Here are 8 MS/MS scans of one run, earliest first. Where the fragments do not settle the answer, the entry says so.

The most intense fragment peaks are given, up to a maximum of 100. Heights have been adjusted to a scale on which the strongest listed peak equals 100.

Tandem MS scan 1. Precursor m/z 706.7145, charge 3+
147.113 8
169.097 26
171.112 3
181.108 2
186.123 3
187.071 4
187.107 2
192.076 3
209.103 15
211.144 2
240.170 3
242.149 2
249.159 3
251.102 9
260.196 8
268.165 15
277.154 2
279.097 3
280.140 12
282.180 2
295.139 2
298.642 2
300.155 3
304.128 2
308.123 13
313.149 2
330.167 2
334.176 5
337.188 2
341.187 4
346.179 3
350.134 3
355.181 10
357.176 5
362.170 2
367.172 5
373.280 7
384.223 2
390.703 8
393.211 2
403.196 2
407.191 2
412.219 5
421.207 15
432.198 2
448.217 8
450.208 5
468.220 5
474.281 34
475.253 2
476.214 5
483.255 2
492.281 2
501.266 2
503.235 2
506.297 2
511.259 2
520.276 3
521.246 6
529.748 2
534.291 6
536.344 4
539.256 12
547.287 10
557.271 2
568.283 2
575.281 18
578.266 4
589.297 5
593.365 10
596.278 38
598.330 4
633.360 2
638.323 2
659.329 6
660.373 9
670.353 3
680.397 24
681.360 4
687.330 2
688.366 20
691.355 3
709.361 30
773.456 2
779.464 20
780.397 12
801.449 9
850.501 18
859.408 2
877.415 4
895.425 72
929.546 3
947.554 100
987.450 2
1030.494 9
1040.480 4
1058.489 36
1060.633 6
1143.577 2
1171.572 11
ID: unassigned

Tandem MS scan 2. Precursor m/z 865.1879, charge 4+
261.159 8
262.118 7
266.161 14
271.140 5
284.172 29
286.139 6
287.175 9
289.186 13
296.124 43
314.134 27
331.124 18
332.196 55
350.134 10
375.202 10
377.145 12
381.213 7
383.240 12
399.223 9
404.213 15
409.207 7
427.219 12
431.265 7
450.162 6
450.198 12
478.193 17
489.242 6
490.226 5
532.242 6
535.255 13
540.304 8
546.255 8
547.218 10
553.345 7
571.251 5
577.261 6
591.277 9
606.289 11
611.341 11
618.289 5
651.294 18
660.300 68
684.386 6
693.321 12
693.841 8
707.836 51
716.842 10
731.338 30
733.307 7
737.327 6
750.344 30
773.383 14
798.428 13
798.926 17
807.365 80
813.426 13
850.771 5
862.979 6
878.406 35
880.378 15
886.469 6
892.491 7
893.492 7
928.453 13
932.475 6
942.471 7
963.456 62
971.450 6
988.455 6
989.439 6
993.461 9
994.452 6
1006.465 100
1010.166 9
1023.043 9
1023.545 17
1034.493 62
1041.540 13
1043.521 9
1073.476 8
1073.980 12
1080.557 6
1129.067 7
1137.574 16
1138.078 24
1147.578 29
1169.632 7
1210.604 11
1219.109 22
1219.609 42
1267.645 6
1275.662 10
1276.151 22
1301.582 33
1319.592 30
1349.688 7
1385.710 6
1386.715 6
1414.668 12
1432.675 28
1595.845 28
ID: AFIVTDNFLYNN[Deamidated]GYTKPITDKLDEMGIVHK
Conf.: 90%
Chemical formula: C158H241N37O48S | Precursor error: -1.5 ppm
Fragment assignments: y_2 +HK (284.17) | y_3 +V (383.24) | y_5 +GI (553.35) | y_6 +M (684.39) | y_7 +E (813.43) | y_8 +D (928.45) | y_9 +L (1041.54) | y_10 +K (1169.63) | y_12 +TD (1385.71) | y_14 +PI (1595.85) | y_14^2 (798.43) | y_18^2 (1023.04) | y_19^2 +N[Deamidated] (1080.56) | y_20^2 +N (1137.57) | y_21^2 +Y (1219.11) | y_22^3 +L (850.77) | b_3 +AFI (332.20) | b_4 +V (431.27) | y_2-18 (266.16) | y_11-17 (1267.65) | y_20-17^2 (1129.07) | y_21-17^2 (1210.60) | y_14^2 M+1 (798.93) | y_18^2 M+1 (1023.55) | y_20^2 M+1 (1138.08) | y_21^2 M+1 (1219.61) | y_12 M+1 (1386.72)

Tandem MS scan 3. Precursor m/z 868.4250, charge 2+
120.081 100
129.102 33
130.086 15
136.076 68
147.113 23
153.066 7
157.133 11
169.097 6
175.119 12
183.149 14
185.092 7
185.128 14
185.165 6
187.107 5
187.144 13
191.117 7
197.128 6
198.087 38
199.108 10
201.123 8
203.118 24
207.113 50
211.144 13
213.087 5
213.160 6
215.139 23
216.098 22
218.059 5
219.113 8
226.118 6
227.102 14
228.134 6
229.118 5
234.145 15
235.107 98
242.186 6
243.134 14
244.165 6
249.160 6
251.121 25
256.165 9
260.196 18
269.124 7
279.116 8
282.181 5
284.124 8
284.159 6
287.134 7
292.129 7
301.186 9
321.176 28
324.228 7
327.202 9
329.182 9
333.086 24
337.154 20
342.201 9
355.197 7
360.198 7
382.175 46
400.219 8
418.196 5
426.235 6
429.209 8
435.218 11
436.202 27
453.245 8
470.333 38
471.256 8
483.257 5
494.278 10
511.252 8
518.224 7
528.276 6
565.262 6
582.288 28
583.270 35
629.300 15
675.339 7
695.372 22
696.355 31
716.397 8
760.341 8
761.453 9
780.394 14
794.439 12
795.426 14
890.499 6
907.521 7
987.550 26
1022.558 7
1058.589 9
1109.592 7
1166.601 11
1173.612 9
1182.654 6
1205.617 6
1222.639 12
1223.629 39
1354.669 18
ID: YAFMGGSN[Deamidated]LVIFNSSK
Conf.: 85%
Alternative assignments: YAFMGGSNLVIFN[Deamidated]SSK (confidence 10%)
Chemical formula: C79H118N18O24S | Precursor error: +3.9 ppm
Fragment assignments (first sequence): y_1 +K (147.11) | y_2 +S (234.15) | y_3 +S (321.18) | y_4 +N (435.22) | y_5 +F (582.29) | y_6 +I (695.37) | y_7 +V (794.44) | y_8 +L (907.52) | y_9 +N[Deamidated] (1022.56) | y_10 +S (1109.59) | y_11 +G (1166.60) | y_12 +G (1223.63) | y_13 +M (1354.67) | b_2 +YA (235.11) | b_3 +F (382.18) | y_1-18 (129.10) | y_1-17 (130.09) | y_4-17 (418.20) | y_5-17 (565.26) | y_8-17 (890.50) | y_12-18 (1205.62) | a_2 (207.11) | int LV-28 (185.17) | int AF-28 (191.12) | int N[Deamidated]L-28 (201.12) | int LV (213.16) | int AF (219.11) | int N[Deamidated]L (229.12) | int FM-28 (251.12) | int FM (279.12) | F immonium (120.08) | Y immonium (136.08)

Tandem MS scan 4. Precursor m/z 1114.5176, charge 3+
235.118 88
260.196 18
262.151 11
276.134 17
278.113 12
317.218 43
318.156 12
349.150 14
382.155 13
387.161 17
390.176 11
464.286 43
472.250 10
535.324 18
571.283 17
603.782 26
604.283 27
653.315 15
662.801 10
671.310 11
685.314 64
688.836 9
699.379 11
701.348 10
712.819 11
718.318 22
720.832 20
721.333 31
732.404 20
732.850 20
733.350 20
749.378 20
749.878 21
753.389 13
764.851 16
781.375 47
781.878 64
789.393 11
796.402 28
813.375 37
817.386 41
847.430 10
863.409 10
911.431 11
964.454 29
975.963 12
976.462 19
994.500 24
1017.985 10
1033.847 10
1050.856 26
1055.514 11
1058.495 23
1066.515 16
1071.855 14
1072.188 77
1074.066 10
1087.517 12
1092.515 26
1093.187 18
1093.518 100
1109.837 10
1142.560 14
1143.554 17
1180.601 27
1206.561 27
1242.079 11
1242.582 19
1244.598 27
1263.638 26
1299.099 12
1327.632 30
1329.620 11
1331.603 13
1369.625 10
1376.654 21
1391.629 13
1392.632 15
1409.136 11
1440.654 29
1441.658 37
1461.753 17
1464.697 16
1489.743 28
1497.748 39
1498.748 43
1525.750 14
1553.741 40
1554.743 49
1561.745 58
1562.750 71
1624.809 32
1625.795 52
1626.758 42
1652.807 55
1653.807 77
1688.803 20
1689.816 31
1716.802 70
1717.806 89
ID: DRDIAM[Oxidation]VFQNYALYPHMTVYDNMAFGLK as its M+2 isotope
Conf.: 75%
Alternative assignments: DRDIAM[Oxidation]VFQNYALYPHMTVYDN[Deamidated]MAFGLK as its M+1 isotope (confidence 15%)
Fragment assignments (first sequence): y_2 +LK (260.20) | y_3 +G (317.22) | y_4 +F (464.29) | y_5 +A (535.32) | y_9 (1058.50) | b_3 +DRD (387.16) | b_5 +IA (571.28) | b_6 +M[Oxidation] (718.32) | b_7 +V (817.39) | b_8 +F (964.45) | b_9 +Q (1092.52) | b_10 +N (1206.56) | b_10^2 (603.78) | b_11 +Y (1369.63) | b_11^2 (685.31) | b_12 +A (1440.65) | b_12^2 (720.83) | b_13 +L (1553.74) | b_14 +Y (1716.80) | b_16^2 +PH (975.96) | b_7-64 (753.39) | b_10-64 (1142.56) | b_12-64 (1376.65) | b_13-64 (1489.74) | b_14-64 (1652.81) | a_7 (789.39) | a_13 (1525.75) | a_14 (1688.80) | int AFG (276.13) | int NYA (349.15) | int FQN (390.18) | b_10^2 M+1 (604.28) | b_12^2 M+1 (721.33) | b_16^2 M+1 (976.46) | b_9 M+1 (1093.52) | b_10-64 M+1 (1143.55) | b_12 M+1 (1441.66) | b_13 M+1 (1554.74) | b_14-64 M+1 (1653.81) | a_14 M+1 (1689.82) | b_14 M+1 (1717.81)

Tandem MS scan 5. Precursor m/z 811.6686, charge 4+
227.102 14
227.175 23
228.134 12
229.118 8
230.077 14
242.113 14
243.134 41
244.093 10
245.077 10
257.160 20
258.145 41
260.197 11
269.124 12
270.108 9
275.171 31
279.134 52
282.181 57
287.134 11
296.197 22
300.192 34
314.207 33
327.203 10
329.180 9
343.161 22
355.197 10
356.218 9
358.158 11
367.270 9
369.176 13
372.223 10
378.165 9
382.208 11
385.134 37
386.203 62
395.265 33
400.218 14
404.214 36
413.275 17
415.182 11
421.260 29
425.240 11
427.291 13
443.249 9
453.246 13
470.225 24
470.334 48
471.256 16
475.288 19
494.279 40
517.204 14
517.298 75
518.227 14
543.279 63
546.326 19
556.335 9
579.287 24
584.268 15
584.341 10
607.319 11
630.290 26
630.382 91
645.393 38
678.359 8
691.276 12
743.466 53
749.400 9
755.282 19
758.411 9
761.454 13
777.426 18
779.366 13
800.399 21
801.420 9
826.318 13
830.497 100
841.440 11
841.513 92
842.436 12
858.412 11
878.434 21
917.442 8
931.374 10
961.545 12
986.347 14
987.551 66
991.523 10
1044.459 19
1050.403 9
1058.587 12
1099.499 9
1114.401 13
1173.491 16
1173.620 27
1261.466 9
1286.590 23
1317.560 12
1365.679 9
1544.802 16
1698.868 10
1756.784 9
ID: VLSILEDEGLSYEHIPSGIDNMSIIIEQK as its M+1 isotope
Conf.: 90%
Chemical formula: C143H232N34O49S
Fragment assignments: y_2 +QK (275.17) | y_3 +E (404.21) | y_4 +I (517.30) | y_5 +I (630.38) | y_6 +I (743.47) | y_7 +S (830.50) | y_8 +M (961.55) | y_14 (1544.80) | b_3 +VLS (300.19) | b_4 +I (413.28) | b_15 (1698.87) | y_2-18 (257.16) | y_2-17 (258.15) | y_3-18 (386.20) | b_3-18 (282.18) | b_4-18 (395.27) | int PSG (242.11) | int LSI-18 (296.20) | int LSI (314.21) | int IDN (343.16) | int IPSG (355.20) | int ILE (356.22) | int LED (358.16) | int DEGL (415.18) | int LSIL (427.29) | int SILE (443.25) | int PSGID (470.23) | int SYEH (517.20) | int PSGIDN (584.27)

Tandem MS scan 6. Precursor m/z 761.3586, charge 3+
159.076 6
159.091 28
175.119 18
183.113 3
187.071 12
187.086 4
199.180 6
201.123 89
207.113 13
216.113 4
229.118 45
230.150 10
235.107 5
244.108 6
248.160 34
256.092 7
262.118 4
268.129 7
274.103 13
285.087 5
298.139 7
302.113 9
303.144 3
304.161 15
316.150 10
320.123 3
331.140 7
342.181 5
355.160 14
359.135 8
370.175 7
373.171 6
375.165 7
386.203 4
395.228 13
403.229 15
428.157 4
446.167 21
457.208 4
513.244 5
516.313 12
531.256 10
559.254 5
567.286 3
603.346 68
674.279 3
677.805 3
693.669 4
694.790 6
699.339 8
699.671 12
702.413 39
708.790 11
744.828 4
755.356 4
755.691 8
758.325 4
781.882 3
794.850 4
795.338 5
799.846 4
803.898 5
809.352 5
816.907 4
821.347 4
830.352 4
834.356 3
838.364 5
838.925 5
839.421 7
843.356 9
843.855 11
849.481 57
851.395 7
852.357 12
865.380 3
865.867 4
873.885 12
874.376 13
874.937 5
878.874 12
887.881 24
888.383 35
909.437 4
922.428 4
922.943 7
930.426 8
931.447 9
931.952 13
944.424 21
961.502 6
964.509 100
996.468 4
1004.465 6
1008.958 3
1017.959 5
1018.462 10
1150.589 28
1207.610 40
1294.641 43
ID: none found

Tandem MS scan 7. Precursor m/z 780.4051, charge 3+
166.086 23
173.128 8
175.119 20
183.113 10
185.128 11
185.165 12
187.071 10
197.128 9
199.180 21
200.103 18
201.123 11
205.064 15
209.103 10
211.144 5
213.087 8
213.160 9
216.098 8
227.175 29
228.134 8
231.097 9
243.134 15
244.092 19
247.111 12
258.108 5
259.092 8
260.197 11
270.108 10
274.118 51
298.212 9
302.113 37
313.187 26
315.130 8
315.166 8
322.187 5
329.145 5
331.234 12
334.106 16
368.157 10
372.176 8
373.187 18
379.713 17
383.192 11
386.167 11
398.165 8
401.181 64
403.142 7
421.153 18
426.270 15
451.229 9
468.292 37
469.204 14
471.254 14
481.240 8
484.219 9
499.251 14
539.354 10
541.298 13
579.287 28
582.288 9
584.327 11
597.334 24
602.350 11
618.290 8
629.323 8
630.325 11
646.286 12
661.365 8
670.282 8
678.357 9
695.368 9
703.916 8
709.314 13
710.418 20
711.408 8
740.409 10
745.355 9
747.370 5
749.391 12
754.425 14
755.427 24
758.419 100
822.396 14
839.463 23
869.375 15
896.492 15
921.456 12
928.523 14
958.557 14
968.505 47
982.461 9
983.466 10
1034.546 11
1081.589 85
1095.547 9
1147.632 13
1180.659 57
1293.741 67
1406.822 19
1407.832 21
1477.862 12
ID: N[Ammonia-loss]GFVM[Oxidation]GEGAAILVLEELEHALK
Conf.: 70%
Fragment assignments: y_2 +LK (260.20) | y_3 +A (331.23) | y_4 +H (468.29) | y_5 +E (597.33) | y_6 +L (710.42) | y_7 +E (839.46) | y_8 +E (968.51) | y_9 +L (1081.59) | y_9^2 (541.30) | y_10 +V (1180.66) | y_11 +L (1293.74) | y_12 +I (1406.82) | y_12^2 (703.92) | y_13 +A (1477.86) | y_17^2 (896.49) | b_3 +N[Ammonia-loss]GF (302.11) | b_4 +V (401.18) | b_5-64 (484.22) | b_7-64 (670.28) | b_10-64 (869.38) | b_11-64 (982.46) | b_12-64 (1095.55) | a_3 (274.12) | a_4 (373.19) | int GAA (200.10) | int GEG (244.09) | int EGA (258.11) | int AIL (298.21) | int GAAI (313.19) | int GEGA (315.13) | int HAL (322.19) | int EGAA (329.15) | int M[Oxidation]GE (334.11) | int LEE (372.18) | int LEHA (451.23) | b_11-64 M+1 (983.47) | y_12 M+1 (1407.83)

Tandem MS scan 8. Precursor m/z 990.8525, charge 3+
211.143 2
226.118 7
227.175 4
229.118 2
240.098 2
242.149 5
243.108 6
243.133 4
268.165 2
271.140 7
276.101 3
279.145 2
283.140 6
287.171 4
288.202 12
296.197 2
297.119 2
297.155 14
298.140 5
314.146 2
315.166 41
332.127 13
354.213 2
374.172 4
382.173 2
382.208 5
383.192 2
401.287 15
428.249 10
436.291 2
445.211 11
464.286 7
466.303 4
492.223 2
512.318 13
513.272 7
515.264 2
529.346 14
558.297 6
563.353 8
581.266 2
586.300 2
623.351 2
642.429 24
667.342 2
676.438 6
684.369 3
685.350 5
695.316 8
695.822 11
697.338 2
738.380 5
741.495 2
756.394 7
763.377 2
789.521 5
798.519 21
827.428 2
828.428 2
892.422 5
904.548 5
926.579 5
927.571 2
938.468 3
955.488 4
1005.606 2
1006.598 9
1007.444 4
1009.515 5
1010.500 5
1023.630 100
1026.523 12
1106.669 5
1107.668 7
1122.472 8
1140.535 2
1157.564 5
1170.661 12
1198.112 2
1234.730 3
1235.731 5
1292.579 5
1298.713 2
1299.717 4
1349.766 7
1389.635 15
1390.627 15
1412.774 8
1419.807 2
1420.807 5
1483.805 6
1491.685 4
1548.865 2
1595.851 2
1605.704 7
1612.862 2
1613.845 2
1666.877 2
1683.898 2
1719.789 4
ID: AMELLPLGP[Oxidation]VVIIDTPGIDDEGTLGEMR as its M+3 isotope
Conf.: 40%
Alternative assignments: AMELLP[Oxidation]LGPVVIIDTPGIDDEGTLGEMR as its M+3 isotope (confidence 40%)
Fragment assignments (first sequence): y_4 (492.22) | y_7 +GTL (763.38) | y_8 +E (892.42) | y_9 +D (1007.44) | y_10 +D (1122.47) | y_12 +GI (1292.58) | y_13 +P (1389.64) | y_13^2 (695.32) | y_15 +DT (1605.70) | b_3 +AME (332.13) | b_4 +L (445.21) | b_5 +L (558.30) | y_13^2 M+1 (695.82) | y_13 M+1 (1390.63)

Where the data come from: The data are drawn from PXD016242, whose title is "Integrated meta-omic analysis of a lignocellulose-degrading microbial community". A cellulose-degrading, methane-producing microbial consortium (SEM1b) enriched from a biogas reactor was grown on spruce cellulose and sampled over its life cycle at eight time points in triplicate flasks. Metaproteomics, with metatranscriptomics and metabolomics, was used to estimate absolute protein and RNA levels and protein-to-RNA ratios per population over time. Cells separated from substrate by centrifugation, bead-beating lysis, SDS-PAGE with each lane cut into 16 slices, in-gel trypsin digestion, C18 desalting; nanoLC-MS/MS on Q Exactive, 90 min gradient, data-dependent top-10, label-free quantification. Experimental condition: organism: SEM1b microbial consortium (Ruminiclostridium thermocellum, Coprothermobacter proteolyticus, Methanothermobacter thermautotrophicus and others); material: cells from culture; medium: spruce cellulose medium; time: 13 h. The enzyme used for digestion was trypsin. MS2 spectra: HCD, acquired on Q Exactive.